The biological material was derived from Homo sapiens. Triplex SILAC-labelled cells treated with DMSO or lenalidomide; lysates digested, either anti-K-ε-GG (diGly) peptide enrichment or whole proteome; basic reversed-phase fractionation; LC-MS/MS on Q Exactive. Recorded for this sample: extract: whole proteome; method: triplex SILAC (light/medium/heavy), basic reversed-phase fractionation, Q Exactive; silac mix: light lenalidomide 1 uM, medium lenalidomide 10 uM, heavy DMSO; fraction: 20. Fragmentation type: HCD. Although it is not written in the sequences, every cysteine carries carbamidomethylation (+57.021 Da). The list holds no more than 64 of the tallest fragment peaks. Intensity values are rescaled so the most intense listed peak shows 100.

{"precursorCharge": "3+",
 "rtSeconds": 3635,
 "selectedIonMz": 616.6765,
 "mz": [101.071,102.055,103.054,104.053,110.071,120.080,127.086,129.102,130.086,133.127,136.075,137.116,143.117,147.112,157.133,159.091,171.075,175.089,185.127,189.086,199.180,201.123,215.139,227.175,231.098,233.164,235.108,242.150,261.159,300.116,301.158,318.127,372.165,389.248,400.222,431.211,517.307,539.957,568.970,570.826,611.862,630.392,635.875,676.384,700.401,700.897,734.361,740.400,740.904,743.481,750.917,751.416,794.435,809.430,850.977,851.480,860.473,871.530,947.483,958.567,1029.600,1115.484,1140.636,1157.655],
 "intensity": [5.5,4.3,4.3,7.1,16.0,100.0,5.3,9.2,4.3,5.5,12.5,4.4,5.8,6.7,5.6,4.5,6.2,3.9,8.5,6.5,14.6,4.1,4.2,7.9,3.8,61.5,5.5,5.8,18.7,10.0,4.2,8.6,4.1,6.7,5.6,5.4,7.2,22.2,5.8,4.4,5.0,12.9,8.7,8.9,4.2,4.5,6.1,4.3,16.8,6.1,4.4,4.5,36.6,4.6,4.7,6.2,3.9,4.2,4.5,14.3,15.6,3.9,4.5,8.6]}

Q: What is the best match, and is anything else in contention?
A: FLSTELQASQILQNKK 99%

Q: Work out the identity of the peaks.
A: 101.071 immonium Q; 102.055 immonium E; 120.080 immonium F; 129.102 y1-H2O; 130.086 y1-NH3; 147.112 y1; 171.075 int. ST-H2O; 189.086 int. ST; 199.180 int. IL-CO; 201.123 int. LS; 227.175 int. IL; 231.098 int. TE; 233.164 a2; 242.150 int. LQ; 261.159 b2; 300.116 int. STE-H2O; 318.127 int. STE; 389.248 y3; 431.211 int. LSTE; 517.307 y4; 630.392 y5; 635.875 y11++; 700.401 y12++; 700.897 y12++ isotope; 743.481 y6; 750.917 y13++; 751.416 y13++ isotope; 794.435 y14++; 850.977 y15++; 851.480 y15++ isotope; 871.530 y7; 958.567 y8; 1029.600 y9; 1140.636 y10-NH3; 1157.655 y10

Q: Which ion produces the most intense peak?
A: It is immonium F at m/z 120.080: the immonium ion of phenylalanine.

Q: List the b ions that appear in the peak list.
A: b2.